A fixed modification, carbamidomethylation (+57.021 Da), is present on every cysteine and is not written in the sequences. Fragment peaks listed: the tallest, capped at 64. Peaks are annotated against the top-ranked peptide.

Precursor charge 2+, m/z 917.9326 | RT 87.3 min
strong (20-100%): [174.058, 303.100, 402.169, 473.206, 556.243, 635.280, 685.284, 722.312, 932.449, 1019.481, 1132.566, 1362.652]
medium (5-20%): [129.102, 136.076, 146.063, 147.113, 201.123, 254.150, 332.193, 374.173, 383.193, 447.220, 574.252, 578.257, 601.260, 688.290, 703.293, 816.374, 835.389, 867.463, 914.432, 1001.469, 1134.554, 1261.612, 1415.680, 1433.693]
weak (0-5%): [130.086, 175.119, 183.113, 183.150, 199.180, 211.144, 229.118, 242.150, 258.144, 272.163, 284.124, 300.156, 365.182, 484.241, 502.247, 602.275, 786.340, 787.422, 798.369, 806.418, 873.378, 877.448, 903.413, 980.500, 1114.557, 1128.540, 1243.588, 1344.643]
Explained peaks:
  129.102 y1-H2O
  130.086 y1-NH3
  146.063 a1
  147.113 y1
  174.058 b1
  183.113 LS-H2O internal
  183.150 PL-CO internal
  201.123 LS internal
  211.144 PL internal
  229.118 EV internal
  254.150 VAT-H2O internal
  258.144 y2-NH3
  272.163 VAT internal
  300.156 EVA internal
  303.100 b2
  332.193 y3
  374.173 a3
  402.169 b3
  447.220 y4
  473.206 b4
  556.243 b5-H2O
  574.252 b5
  578.257 y5
  601.260 PLSGMD internal
  635.280 y6
  685.284 b6-H2O
  703.293 b6
  722.312 y7
  798.369 b7-H2O
  816.374 b7
  835.389 y8
  903.413 b8
  914.432 y9-H2O
  932.449 y9
  1001.469 y10-H2O
  1019.481 y10
  1114.557 y11-H2O
  1132.566 y11
  1243.588 y12-H2O
  1261.612 y12
  1344.643 y13-H2O
  1362.652 y13
  1415.680 y14-H2O
  1433.693 y14
Leading candidate: (ac)-MEVATELSPLSGMDGQK [99%]
Modified residues: acetylation on the N-terminus
Calculated monoisotopic mass: 1833.8489 Da
Error: +1.0 ppm
Explained intensity: 91%
Bonds covered: 15 of 16
Protein match: Amino acid transporter (A0A7M7PW28)
Taxon: Nasonia vitripennis
Measured neutral mass: 1833.851 Da
Residues whose order the peaks leave open: G15-Q16

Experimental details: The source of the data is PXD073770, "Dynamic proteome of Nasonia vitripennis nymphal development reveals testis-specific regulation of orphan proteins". Biological source: Nasonia vitripennis. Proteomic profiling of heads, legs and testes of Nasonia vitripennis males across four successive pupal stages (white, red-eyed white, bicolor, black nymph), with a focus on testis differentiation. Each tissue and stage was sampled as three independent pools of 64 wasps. The enzyme used for digestion was trypsin. The instrument was Q Exactive HF.